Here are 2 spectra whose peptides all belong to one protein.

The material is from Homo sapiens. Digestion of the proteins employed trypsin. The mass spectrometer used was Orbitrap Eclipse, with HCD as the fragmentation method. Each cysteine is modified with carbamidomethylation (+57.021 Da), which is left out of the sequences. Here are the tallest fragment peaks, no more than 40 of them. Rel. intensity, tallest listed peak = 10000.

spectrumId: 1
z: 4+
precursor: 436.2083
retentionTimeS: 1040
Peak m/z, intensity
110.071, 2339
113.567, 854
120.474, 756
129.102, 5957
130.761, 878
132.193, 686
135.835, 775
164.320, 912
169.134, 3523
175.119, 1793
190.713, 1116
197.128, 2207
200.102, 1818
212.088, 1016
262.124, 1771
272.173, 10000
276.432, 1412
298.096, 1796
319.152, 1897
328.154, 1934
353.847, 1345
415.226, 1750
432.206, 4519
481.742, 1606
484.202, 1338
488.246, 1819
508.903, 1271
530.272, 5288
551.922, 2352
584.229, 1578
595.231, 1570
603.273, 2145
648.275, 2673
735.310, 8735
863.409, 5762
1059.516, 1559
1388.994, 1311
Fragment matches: y_1 +R = 175.12; y_2 +P = 272.17; y_4 +SE = 488.25; y_5 +C = 648.28; y_6 +S = 735.31; y_7 +K = 863.41; y_7^2 = 432.21; y_8^2 +V = 481.74; y_9 +P = 1059.52; y_9^2 = 530.27; y_9^3 = 353.85; b_2 +AQ = 200.10; b_5 +CHS = 584.23; internal VP-CO = 169.13; internal VP = 197.13; internal CH = 298.10; internal CHSV = 484.20; imm(H) = 110.07
Possible peptides:
* AQCHSVPVKSCSEPR (prob. 0.99)

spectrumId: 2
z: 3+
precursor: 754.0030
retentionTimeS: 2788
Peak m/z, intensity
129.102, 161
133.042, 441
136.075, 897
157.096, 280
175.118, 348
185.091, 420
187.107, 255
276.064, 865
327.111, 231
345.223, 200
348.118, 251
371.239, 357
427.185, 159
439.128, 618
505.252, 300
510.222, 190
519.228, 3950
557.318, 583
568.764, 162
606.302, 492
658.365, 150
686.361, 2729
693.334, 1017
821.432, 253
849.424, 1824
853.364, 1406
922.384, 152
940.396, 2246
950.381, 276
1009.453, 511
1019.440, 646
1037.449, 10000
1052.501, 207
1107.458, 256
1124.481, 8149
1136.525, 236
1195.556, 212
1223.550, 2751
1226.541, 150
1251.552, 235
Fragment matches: y_1 +R = 175.12; y_3 +GL = 345.22; y_4 +C = 505.25; y_5 +T = 606.30; y_6 +S = 693.33; y_7 +C = 853.36; y_7^2 = 427.19; y_8 +S = 940.40; y_9 +P = 1037.45; y_9^2 = 519.23; y_10 +V = 1136.53; y_10^2 = 568.76; y_11 +D = 1251.55; b_3 +RLT = 371.24; b_4 +W = 557.32; b_5 +E = 686.36; b_6 +Y = 849.42; b_7 +C = 1009.45; b_8 +D = 1124.48; b_9 +V = 1223.55; y_8-H2O = 922.38; y_9-H2O = 1019.44; y_9-H2O^2 = 510.22; b_8-NH3 = 1107.46; a_5 = 658.37; a_6 = 821.43; a_9 = 1195.56; internal PS-CO = 157.10; internal PS = 185.09; internal CD = 276.06; internal YCD = 439.13; imm(C(cam)) = 133.04; imm(Y) = 136.08
Possible peptides:
* RLTWEYCDVPSCSTCGLR (prob. 0.99)

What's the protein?
Tissue-type plasminogen activator (PLAT, P00750).

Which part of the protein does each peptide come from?
AQCHSVPVKSCSEPR (76-90), RLTWEYCDVPSCSTCGLR (285-302).

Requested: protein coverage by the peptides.
Coverage by residue: 33 of 562 (6%).